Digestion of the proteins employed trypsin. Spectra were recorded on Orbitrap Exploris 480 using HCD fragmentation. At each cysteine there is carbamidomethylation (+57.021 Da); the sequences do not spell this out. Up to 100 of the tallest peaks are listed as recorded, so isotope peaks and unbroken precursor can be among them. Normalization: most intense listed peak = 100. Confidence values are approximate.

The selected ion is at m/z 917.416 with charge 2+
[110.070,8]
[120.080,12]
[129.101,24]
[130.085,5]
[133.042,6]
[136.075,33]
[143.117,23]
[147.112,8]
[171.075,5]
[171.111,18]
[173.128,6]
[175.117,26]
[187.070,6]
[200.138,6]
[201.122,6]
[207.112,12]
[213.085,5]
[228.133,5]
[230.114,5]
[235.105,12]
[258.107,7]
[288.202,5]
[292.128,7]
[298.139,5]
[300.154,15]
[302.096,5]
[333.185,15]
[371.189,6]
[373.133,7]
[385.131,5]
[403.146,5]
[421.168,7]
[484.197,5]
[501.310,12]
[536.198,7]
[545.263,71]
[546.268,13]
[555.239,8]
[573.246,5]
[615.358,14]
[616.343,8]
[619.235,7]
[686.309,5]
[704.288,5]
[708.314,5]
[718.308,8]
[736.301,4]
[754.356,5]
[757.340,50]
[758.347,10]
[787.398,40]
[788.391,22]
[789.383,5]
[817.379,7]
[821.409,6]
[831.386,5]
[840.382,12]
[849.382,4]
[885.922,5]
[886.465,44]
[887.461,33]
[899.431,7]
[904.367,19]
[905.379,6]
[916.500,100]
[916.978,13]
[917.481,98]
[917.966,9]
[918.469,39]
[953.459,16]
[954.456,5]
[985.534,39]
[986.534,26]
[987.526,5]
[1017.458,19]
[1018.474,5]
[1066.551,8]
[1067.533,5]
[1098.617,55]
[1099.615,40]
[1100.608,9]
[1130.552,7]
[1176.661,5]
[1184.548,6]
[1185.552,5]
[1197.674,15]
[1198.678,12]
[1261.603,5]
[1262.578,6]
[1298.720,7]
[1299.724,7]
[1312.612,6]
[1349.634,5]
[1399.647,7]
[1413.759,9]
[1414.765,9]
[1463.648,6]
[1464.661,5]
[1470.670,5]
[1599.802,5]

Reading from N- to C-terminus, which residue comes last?
It is arginine (R).

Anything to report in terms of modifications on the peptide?
Yes. Present: oxidation on M10.

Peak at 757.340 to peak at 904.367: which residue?
Peak-to-peak difference 147.027; matches methionine (M) with oxidation, residue mass 147.035.

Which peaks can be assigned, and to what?
143.117 a(2), 171.111 b(2), 175.117 y(1), 300.154 b(3), 333.185 y(3), 371.189 b(4), 545.263 y(5), 546.268 y(5) isotope, 555.239 b(6)-H2O, 573.246 b(6), 704.288 b(7), 757.340 y(7), 758.347 y(7) isotope, 817.379 b(8), 840.382 y(8)-CH4SO, 904.367 y(8), 905.379 y(8) isotope, 953.459 y(9)-CH4SO, 954.456 y(9)-CH4SO isotope, 1017.458 y(9), 1066.551 y(10)-CH4SO, 1130.552 y(10), 1312.612 y(12)-CH4SO, 1399.647 y(13)-CH4SO, 1463.648 y(13), 1464.661 y(13) isotope, 1470.670 y(14)-CH4SO

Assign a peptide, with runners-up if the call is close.
  GIEASDMLLM(ox)PDPDSAR 99%
Further peaks fit a co-eluting peptide: YAGEDTVLVVGDNNVIR/2 at m/z 917.47, with 235.105 b(2), 288.202 y(2), 292.128 b(3), 421.168 b(4), 501.310 y(4), 787.398 y(7), 886.465 y(8), 985.534 y(9), 1098.617 y(10), 1413.759 y(13)